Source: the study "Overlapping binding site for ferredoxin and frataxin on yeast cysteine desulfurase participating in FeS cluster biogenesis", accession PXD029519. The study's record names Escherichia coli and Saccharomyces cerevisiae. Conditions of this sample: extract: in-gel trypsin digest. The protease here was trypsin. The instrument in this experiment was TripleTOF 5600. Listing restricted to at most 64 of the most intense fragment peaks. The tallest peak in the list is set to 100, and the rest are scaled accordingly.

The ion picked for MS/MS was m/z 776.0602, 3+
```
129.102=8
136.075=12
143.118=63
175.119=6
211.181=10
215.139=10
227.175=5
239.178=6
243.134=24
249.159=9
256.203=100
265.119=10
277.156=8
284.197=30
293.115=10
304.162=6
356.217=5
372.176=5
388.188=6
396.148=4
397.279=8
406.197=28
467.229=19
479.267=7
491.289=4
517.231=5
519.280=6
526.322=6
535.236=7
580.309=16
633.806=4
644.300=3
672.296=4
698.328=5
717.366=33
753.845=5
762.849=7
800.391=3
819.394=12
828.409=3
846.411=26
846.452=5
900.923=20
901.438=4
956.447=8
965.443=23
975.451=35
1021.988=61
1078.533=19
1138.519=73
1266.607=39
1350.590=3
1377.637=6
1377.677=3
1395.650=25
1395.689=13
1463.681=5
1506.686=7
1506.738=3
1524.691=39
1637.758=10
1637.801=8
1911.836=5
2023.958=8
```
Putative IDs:
1. (+57.02)-LLLEYLEEKYEEHLYER, 80%
Observed mass: 2325.159 Da
Fragment assignments:
* 175.119 = y1
* 304.162 = y2
* 467.229 = y3
* 580.309 = y4
* 717.366 = y5
* 846.411 = y6
* 975.451 = y7
* 1138.519 = y8
* 1266.607 = y9
* 633.806 = y9^2
* 1395.650 = y10
* 698.328 = y10^2
* 1524.691 = y11
* 762.849 = y11^2
* 819.394 = y12^2
* 900.923 = y13^2
* 965.443 = y14^2
* 1021.988 = y15^2
* 1078.533 = y16^2
* 284.197 = b2
* 397.279 = b3
* 526.322 = b4
* 828.409 = y6-18
* 1377.637 = y10-18
* 1506.686 = y11-18
* 753.845 = y11-18^2
* 956.447 = y14-18^2
* 143.118 = a1
* 256.203 = a2
* 215.139 = int(LE-28)
* 227.175 = int(LL)
* 243.134 = int(LE)
* 249.159 = int(YL-28)
* 265.119 = int(EY-28)
* 277.156 = int(YL)
* 293.115 = int(EY)
* 356.217 = int(LLE)
* 372.176 = int(LEE)
* 388.188 = int(LEY-18)
* 396.148 = int(EEH)
* 406.197 = int(LEY)
* 519.280 = int(LLEY)
* 535.236 = int(EYLE)
* 136.075 = imm(Y)